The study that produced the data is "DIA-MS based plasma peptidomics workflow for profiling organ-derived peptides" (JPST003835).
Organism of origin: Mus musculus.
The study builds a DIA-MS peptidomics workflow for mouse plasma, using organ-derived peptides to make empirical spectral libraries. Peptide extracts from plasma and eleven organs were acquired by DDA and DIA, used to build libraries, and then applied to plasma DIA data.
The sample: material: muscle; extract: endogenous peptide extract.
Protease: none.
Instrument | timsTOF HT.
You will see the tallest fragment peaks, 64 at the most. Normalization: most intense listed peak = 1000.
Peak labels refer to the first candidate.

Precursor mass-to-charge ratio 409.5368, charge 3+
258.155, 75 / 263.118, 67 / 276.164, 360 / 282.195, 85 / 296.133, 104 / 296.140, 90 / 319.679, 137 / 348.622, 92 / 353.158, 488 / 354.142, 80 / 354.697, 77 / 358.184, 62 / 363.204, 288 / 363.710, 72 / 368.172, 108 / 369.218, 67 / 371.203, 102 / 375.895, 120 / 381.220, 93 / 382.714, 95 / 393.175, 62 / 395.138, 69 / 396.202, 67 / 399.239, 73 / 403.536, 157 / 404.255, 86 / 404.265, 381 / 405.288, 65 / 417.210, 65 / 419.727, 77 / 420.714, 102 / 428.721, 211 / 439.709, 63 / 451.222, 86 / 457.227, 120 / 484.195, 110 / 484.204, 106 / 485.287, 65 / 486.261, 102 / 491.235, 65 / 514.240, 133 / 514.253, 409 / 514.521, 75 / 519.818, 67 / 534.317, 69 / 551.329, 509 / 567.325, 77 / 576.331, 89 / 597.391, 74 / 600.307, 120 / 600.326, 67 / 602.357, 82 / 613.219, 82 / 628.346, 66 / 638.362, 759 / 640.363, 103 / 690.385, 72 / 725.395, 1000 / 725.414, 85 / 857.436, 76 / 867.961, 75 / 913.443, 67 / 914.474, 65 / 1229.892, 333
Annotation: 276.164 is y2 +TR, 404.265 is y3 +K, 551.329 is y4 +F, 638.362 is y5 +S, 319.679 is y5++, 725.395 is y6 +S, 363.204 is y6++, 428.721 is y7++ +M, 913.443 is y8 +G, 457.227 is y8++, 514.253 is y10++ +GG, 258.155 is y2-H2O, 296.133 is b4-H2O, 353.158 is b5-H2O, 354.142 is b5-NH3, 484.195 is b6-H2O, 403.536 is parent-H2O+++
Top hit: QAGGGMSSFKTR
How sure: firm, 99%
Formula: C50H83N17O17S | Calculated mass: 1225.5874 Da | Precursor error: +1.0 ppm | Explained intensity: 56% | Bonds covered: 8 of 11 | Species: Mus musculus | Neutral mass: 1225.589 Da